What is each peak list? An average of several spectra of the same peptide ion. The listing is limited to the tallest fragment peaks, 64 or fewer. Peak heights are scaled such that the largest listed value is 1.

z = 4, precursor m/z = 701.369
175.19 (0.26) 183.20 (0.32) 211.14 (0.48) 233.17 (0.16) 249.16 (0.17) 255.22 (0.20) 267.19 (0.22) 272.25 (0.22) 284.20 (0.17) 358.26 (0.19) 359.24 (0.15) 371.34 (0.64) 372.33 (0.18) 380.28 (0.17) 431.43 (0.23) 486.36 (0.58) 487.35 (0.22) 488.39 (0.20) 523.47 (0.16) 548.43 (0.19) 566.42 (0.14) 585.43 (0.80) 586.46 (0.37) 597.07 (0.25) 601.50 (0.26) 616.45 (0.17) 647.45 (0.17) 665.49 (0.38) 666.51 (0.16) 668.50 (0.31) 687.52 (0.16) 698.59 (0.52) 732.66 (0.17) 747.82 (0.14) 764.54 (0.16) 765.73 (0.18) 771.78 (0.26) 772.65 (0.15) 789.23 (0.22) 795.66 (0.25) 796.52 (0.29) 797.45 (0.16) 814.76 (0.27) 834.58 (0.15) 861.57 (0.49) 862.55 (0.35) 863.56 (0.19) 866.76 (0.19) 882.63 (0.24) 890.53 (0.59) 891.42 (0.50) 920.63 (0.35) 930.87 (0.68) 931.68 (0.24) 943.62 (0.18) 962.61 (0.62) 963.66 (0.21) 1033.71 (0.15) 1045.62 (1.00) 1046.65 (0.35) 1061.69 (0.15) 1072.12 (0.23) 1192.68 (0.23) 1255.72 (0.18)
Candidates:
1. EHLSVVMFPWLAHGHVTPYLELAR | high, 99%
Modified residues: none
Molecular formula: C132H196N34O32S
Theoretical neutral mass: 2801.4476 Da
Explained intensity: 35%
Bonds covered: 16 of 23
Assignments:
175.19  y1
488.39  y4
601.50  y5
764.54  y6
861.57  y7
431.43  y7++
962.61  y8
1061.69  y9
1255.72  y11
732.66  y13++
789.23  y14++
930.87  y16++
267.19  b2
380.28  b3
566.42  b5
665.49  b6
796.52  b7
943.62  b8
249.16  b2-H2O
548.43  b5-H2O
647.45  b6-H2O
666.51  b6 isotope
797.45  b7 isotope
862.55  y7 isotope
963.66  y8 isotope

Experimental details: The sample comes from Zea mays. Spectra were acquired by HCD fragmentation. Fragment masses are of low resolution, good to about 0.5 m/z.